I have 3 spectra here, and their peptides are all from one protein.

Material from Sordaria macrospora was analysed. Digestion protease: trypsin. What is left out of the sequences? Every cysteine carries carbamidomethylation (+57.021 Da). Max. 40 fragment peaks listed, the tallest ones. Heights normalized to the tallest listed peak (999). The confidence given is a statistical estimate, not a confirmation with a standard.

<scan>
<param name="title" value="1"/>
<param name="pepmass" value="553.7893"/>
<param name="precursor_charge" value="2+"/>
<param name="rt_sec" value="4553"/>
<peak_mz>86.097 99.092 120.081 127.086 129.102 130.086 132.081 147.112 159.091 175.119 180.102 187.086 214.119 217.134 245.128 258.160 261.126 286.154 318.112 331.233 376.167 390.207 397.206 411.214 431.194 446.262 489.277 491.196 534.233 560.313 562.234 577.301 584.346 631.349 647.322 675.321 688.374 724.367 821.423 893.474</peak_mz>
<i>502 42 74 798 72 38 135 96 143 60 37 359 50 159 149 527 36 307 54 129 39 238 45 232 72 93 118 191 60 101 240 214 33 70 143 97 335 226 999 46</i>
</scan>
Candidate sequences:
1) VWPFMDALK, probability 99%
Annotation: 821.42 y7 | 258.16 a2 | 86.10 imm. L/I | 286.15 b2 | 562.23 internal-PFMDA | 411.21 y7^2 | 724.37 y6 | 577.30 y5 | 491.20 internal-PFMD | 217.13 internal-PF-CO | 245.13 internal-PF | 159.09 imm. W | 331.23 y3 | 147.11 y1 | 446.26 y4 | 120.08 imm. F | 431.19 internal-MDAL | 129.10 y1-H2O | 318.11 internal-MDA | 376.17 internal-PFM | 130.09 y1-NH3

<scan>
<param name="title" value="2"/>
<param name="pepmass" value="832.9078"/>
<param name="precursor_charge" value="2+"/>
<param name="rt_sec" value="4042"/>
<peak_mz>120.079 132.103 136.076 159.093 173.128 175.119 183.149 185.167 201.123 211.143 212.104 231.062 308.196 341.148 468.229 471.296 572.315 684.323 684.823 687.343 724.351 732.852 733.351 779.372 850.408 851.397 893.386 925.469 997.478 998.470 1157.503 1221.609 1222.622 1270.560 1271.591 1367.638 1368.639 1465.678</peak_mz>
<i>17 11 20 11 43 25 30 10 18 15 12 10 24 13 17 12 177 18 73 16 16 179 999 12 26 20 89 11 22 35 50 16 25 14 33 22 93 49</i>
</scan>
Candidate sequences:
1) SIPPLCFYDGPSGVR, probability 99%
Annotation: 732.85 y13^2 | 572.32 y6 | 1157.50 y10 | 173.13 a2 | 850.41 y8 | 175.12 y1 | 308.20 internal-IPP | 1367.64 y12 | 997.48 y9 | 136.08 imm. Y | 201.12 b2 | 684.32 y12^2 | 468.23 internal-PPLC | 120.08 imm. F | 687.34 y7

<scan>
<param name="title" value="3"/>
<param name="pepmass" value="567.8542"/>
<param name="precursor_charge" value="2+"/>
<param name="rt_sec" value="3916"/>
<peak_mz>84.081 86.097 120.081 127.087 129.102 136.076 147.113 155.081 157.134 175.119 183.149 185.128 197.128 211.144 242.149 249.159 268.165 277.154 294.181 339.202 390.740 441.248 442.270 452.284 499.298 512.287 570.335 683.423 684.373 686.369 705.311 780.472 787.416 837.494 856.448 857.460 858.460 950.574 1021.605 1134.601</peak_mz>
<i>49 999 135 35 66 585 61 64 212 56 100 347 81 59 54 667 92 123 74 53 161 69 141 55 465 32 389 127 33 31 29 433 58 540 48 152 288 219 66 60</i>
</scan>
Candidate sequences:
1) IALGPLAGPLGR, probability 99%
Annotation: 86.10 imm. L/I | 837.49 y9 | 499.30 y5 | 780.47 y8 | 570.34 y6 | 185.13 b2 | 950.57 y10 | 157.13 a2 | 390.74 y8^2 | 683.42 y7 | 277.15 y6-NH3^2 | 183.15 internal-PL-CO | 268.17 internal-LGP | 1021.61 y11 | 155.08 internal-GP | 211.14 internal-PL | 175.12 y1 | 452.28 b5 | 242.15 internal-ALG | 339.20 internal-ALGP | 127.09 internal-GP-CO

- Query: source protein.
  beta-glucosidase (SMACR_03290, A0A8S9A298).

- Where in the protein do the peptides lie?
  SIPPLCFYDGPSGVR (144-158), IALGPLAGPLGR (199-210), VWPFMDALK (288-296).

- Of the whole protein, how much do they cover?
  36 of 856 residues, which is 4%.